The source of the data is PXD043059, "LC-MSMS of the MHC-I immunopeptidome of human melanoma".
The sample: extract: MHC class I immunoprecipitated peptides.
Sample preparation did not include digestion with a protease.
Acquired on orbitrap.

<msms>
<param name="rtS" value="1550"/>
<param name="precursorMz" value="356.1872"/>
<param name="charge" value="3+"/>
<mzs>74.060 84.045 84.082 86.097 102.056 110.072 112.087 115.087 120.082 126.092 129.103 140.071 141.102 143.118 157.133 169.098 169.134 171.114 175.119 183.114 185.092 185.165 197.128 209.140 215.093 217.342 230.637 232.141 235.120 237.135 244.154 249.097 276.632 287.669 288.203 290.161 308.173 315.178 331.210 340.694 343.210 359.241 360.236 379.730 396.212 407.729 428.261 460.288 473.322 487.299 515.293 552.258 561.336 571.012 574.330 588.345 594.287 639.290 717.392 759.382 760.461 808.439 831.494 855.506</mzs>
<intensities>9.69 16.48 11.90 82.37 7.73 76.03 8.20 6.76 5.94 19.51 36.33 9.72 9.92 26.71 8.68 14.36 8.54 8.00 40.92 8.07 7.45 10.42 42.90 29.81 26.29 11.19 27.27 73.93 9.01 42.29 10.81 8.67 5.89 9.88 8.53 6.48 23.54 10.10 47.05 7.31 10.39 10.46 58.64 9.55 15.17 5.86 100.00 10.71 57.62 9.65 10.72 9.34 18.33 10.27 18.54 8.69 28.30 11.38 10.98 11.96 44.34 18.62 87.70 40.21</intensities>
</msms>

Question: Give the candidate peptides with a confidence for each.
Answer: {"AVHPM(+15.99)SPVGR": "99%"}

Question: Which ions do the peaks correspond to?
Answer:
175.12 → y1+
232.14 → y2+
331.21 → y3+
428.26 → y4+
515.29 → y5+
759.38 → y7+
171.11 → b2+
308.17 → b3+
552.26 → b5+
276.63 → b5++
639.29 → b6+
290.16 → b3-H2O+
143.12 → a2+
110.07 → imm H
112.09 → imm R-NH3
Likely interfering peptide: HVIEDIKGR (3+), giving b2+ 237.14, y3+ 360.24, y4+ 473.32, y5+ 588.35, b5+ 594.29, y6+ 717.39